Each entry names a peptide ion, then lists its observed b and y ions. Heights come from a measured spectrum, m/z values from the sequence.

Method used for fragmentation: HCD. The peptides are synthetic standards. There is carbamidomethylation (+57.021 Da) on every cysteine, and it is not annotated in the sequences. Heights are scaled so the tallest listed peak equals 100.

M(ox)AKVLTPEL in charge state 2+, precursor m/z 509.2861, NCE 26
132.102; 28 y1 / 219.080; 3 b2 / 261.145; 4 y2 / 330.691; 4 b6^2+ / 347.175; 3 b3 / 358.197; 90 y3 / 379.217; 25 b7^2+ / 443.739; 17 b8^2+ /
446.243; 7 b4 / 459.245; 10 y4 / 559.327; 18 b5 / 660.375; 100 b6 / 757.428; 1 b7 / 799.492; 3 y7 / 886.470; 37 b8

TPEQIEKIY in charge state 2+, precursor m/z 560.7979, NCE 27
182.081; 46 y1 / 199.108; 26 b2 / 295.165; 31 y2 / 328.150; 13 b3 / 333.197; 3 y5^2+ / 413.719; 9 b7^2+ / 423.260; 19 y3 / 456.209; 19 b4 /
461.748; 9 y7^2+ / 470.261; 30 b8^2+ / 510.274; 100 y8^2+ / 552.303; 36 y4 / 569.293; 22 b5 / 665.387; 24 y5 / 698.336; 38 b6 / 793.445; 22 y6 /
826.430; 57 b7 / 922.488; 30 y7 / 939.515; 25 b8 / 1019.541; 7 y8

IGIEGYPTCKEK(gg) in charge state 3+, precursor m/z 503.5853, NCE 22
171.113; 17 b2 / 261.156; 28 y1 / 284.197; 9 b3 / 339.666; 3 y4^2+ / 390.189; 3 y5^2+ / 413.239; 11 b4 / 438.716; 100 y6^2+ / 470.261; 10 b5 /
518.293; 8 y3 / 520.247; 25 y7^2+ / 548.758; 14 y8^2+ / 613.280; 31 y9^2+ / 624.800; 6 b11^2+ / 633.324; 32 b6 / 669.822; 26 y10^2+ / 678.324; 25 y4 /
698.332; 83 y11^2+ / 730.377; 3 b7 / 779.372; 20 y5 / 831.425; 3 b8 / 876.424; 43 y6 / 1096.509; 4 y8

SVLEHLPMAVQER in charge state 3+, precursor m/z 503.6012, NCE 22
175.119; 1 y1 / 187.108; 23 b2 / 266.148; 4 y4^2+ / 300.192; 2 b3 / 301.666; 1 y5^2+ / 304.162; 3 y2 / 340.192; 1 b6^2+ / 388.719; 5 b7^2+ /
415.713; 11 y7^2+ / 432.220; 16 y3 / 454.239; 2 b8^2+ / 489.758; 5 b9^2+ / 531.289; 11 y4 / 540.785; 10 y9^2+ / 566.293; 3 b5 / 602.326; 17 y5 /
603.321; 5 b11^2+ / 605.306; 9 y10^2+ / 661.848; 100 y11^2+ / 679.377; 12 b6 / 711.382; 2 y12^2+ / 733.366; 4 y6 / 830.419; 23 y7 / 907.471; 3 b8 /
943.503; 3 y8 / 978.508; 8 b9

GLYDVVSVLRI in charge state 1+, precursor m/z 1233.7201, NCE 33
171.113; 5 b2 / 288.203; 3 y2 / 334.176; 3 b3 / 401.287; 5 y3 / 449.203; 21 b4 / 500.355; 5 y4 / 548.271; 23 b5 / 587.388; 3 y5 /
647.340; 6 b6 / 686.456; 5 y6 / 734.372; 6 b7 / 785.524; 100 y7 / 900.551; 5 y8 / 1102.625; 21 b10

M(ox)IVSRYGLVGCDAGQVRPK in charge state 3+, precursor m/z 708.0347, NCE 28
147.113; 5 y1 / 244.166; 11 y2 / 261.127; 22 b2 / 342.711; 5 y6^2+ / 360.195; 12 b3 / 378.230; 23 y7^2+ / 400.267; 14 y3 / 412.210; 6 b7^2+ /
435.743; 10 y8^2+ / 468.752; 17 b8^2+ / 499.335; 13 y4 / 515.759; 15 y9^2+ / 518.286; 12 b9^2+ / 544.269; 37 y10^2+ / 546.797; 3 b10^2+ / 593.803; 18 y11^2+ /
603.328; 5 b5 / 627.394; 6 y5 / 684.415; 41 y6 / 719.844; 5 b13^2+ / 755.452; 33 y7 / 760.388; 4 y14^2+ / 766.392; 4 b6 / 823.413; 14 b7 /
838.438; 6 y15^2+ / 870.479; 32 y8 / 881.954; 45 y16^2+ / 931.489; 100 y17^2+ / 936.497; 49 b8 / 939.969; 20 b17^2+ / 988.031; 7 y18^2+ / 1030.510; 16 y9 /
1035.566; 29 b9 / 1087.531; 53 y10 / 1092.587; 10 b10 / 1186.600; 7 y11 / 1367.645; 8 b12

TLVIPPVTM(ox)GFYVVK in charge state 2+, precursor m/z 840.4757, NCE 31
147.113; 6 y1 / 215.139; 100 b2 / 246.181; 6 y2 / 314.207; 100 b3 / 427.292; 6 b4 / 578.807; 8 y10^2+ / 627.334; 82 y11^2+ / 712.403; 3 y6 /
960.486; 5 y8 / 1156.607; 11 y10 / 1253.660; 58 y11 / 1366.744; 3 y12

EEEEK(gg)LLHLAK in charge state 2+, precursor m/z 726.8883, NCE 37
147.113; 75 y1 / 218.150; 90 y2 / 259.092; 63 b2 / 331.234; 74 y3 / 388.135; 9 b3 / 468.293; 100 y4 / 581.377; 71 y5 / 694.461; 65 y6 /
872.400; 8 b6 / 936.599; 40 y7 / 1065.641; 22 y8 / 1122.543; 9 b8 / 1194.684; 20 y9

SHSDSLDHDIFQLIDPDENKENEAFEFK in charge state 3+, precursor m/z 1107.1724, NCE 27
147.113; 6 y1 / 225.098; 30 b2 / 294.181; 20 y2 / 312.130; 5 b3 / 423.224; 7 y3 / 427.157; 7 b4 / 497.697; 7 b9^2+ / 554.239; 4 b10^2+ /
570.292; 5 y4 / 627.773; 5 b11^2+ / 641.329; 6 y5 / 691.802; 48 b12^2+ / 692.823; 14 y11^2+ / 742.300; 7 b7 / 748.344; 40 b13^2+ / 798.862; 100 y13^2+ /
804.886; 8 b14^2+ / 856.376; 17 y14^2+ / 862.400; 30 b15^2+ / 884.415; 7 y7 / 912.918; 5 y15^2+ / 994.386; 10 b9 / 1013.457; 8 y8 / 1033.489; 6 y17^2+ /
1141.552; 5 y9 / 1254.539; 8 b11 / 1255.595; 10 y10 / 1289.608; 6 y21^2+ / 1382.597; 5 b12 / 1384.638; 7 y11 / 1447.180; 4 y24^2+ / 1495.681; 5 b13 /
1499.665; 5 y12 / 1548.209; 5 y26^2+ / 1596.718; 20 y13 / 1608.765; 8 b14 / 1711.745; 14 y14 / 1723.792; 23 b15 / 1824.829; 5 y15

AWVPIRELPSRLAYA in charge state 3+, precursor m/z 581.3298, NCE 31
253.118; 2 y2 / 258.124; 53 b2 / 357.192; 4 b3 / 389.216; 2 y7^2+ / 693.399; 100 y12^2+ / 742.933; 53 y13^2+ / 777.425; 8 y7 / 835.972; 3 y14^2+ /
852.473; 1 b7

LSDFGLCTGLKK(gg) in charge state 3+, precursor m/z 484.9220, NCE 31
201.123; 57 b2 / 251.671; 2 y3^2+ / 261.156; 53 y1 / 316.150; 34 b3 / 330.706; 3 y5^2+ / 389.251; 45 y2 / 410.721; 31 y6^2+ / 463.219; 2 b4 /
467.263; 18 y7^2+ / 495.774; 10 y8^2+ / 502.335; 40 y3 / 520.240; 39 b5 / 559.356; 65 y4 / 569.308; 26 y9^2+ / 626.821; 9 y10^2+ / 633.324; 15 b6 /
660.404; 94 y5 / 670.337; 25 y11^2+ / 793.355; 2 b7 / 820.435; 100 y6 / 933.519; 26 y7 / 951.424; 3 b9 / 990.540; 35 y8 / 1137.609; 2 y9